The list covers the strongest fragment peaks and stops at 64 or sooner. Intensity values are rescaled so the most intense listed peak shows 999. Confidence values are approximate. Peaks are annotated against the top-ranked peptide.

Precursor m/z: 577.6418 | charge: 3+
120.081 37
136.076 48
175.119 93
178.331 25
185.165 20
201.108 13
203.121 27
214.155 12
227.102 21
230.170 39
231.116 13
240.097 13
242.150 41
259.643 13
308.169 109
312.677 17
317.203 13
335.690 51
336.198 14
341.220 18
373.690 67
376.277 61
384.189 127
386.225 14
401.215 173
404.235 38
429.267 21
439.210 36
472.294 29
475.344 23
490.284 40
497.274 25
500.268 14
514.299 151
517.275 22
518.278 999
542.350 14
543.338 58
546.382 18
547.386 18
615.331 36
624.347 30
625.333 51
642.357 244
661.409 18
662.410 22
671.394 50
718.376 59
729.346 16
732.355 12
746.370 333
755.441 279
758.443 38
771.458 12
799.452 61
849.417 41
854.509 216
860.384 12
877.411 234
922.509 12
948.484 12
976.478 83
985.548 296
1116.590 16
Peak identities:
* 175.119 = y1
* 201.108 = y3++
* 203.121 = MV-CO internal
* 214.155 = LQ-CO internal
* 227.102 = PE internal
* 230.170 = cleaved tag
* 231.116 = MV internal
* 242.150 = LQ internal
* 312.677 = y5-H2O++
* 317.203 = b1
* 341.220 = VLQ internal
* 384.189 = y3-NH3
* 386.225 = b2-H2O
* 401.215 = y3
* 404.235 = b2
* 490.284 = a3
* 497.274 = y4-NH3
* 500.268 = b3-H2O
* 514.299 = y4
* 518.278 = b3
* 615.331 = b4
* 624.347 = y5-H2O
* 625.333 = y5-NH3
* 642.357 = y5
* 718.376 = a5
* 729.346 = b5-NH3
* 746.370 = b5
* 755.441 = y6
* 849.417 = a6
* 854.509 = y7
* 860.384 = b6-NH3
* 877.411 = b6
* 948.484 = a7
* 976.478 = b7
* 985.548 = y8
* 1116.590 = y9
Best match: (+229.16)-SSNPMMVLQLPER 99%
Modifications: a TMT 6/10/11-plex tag on the N-terminus
Elemental formula: C71[13C]4H128N19[15N]O22S2
Calculated monoisotopic mass: 1729.9058 Da
Precursor mass error: -1.3 ppm
Intensity explained: 81%
Bonds covered: 11 of 12
Organism: Homo sapiens
Precursor neutral mass: 1729.904 Da
Stretches of unproven order: P11-E12

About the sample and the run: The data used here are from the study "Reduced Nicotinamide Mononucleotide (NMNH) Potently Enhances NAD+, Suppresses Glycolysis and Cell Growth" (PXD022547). Species: Homo sapiens. Peptides were produced with trypsin as the protease. These are HCD spectra acquired on Orbitrap Fusion Lumos.